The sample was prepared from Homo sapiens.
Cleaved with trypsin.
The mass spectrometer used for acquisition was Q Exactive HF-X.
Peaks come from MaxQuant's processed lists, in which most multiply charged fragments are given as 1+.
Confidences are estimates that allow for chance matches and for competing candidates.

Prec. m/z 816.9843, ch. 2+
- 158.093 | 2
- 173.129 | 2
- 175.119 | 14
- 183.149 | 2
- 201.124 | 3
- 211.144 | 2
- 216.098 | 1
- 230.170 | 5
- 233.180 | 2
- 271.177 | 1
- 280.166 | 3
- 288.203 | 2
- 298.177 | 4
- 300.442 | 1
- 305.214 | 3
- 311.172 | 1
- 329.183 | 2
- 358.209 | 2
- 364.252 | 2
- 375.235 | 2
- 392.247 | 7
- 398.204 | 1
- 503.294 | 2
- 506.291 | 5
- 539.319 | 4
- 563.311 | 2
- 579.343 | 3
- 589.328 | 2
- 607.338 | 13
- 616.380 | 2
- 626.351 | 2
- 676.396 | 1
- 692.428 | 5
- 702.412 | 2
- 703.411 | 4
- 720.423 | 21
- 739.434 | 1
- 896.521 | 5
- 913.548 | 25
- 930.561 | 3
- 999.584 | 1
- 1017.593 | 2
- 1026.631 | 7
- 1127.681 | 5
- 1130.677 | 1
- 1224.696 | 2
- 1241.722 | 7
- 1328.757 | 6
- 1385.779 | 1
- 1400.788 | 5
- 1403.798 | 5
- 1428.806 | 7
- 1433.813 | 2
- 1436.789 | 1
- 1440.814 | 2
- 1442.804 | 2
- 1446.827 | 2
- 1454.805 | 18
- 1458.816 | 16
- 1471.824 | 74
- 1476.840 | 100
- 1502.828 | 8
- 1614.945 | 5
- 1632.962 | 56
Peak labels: 158.09 y1-NH3 | 175.12 y1 | 271.18 y2-NH3 | 280.17 internal PIS-H2O | 288.20 y2 | 298.18 internal PIS | 305.21 tag ion | 311.17 internal NTL-H2O | 329.18 internal NTL | 358.21 y3-NH3 | 364.25 a1 | 375.24 y3 | 392.25 b1 | 503.29 y4 | 506.29 b2 | 539.32 internal PISLQ | 579.34 a3 | 589.33 b3-H2O | 607.34 b3 | 616.38 y5 | 626.35 internal PISLQS | 692.43 a4 | 702.41 b4-H2O | 703.41 y6 | 720.42 b4 | 896.52 y8-NH3 | 913.55 y8 | 930.56 b6 | 999.58 b7-H2O | 1017.59 b7 | 1026.63 y9 | 1127.68 y10 | 1130.68 b8 | 1224.70 y11-NH3 | 1241.72 y11 | 1632.96 precursor
Match: (+304.21)-SNTLPISLQSIR
Probability: 99%
Mods: a TMTpro tag on the N-terminus
Elemental formula: C65[13C]7H126N18[15N]2O22
Calculated mass: 1631.9531 Da
Matched intensity: 45%
Bonds covered: 10 of 11
From protein: Leucine-rich PPR motif-containing protein, mitochondrial (LRPPRC, P42704)
Protein's organism: Homo sapiens
Observed mass: 1631.954 Da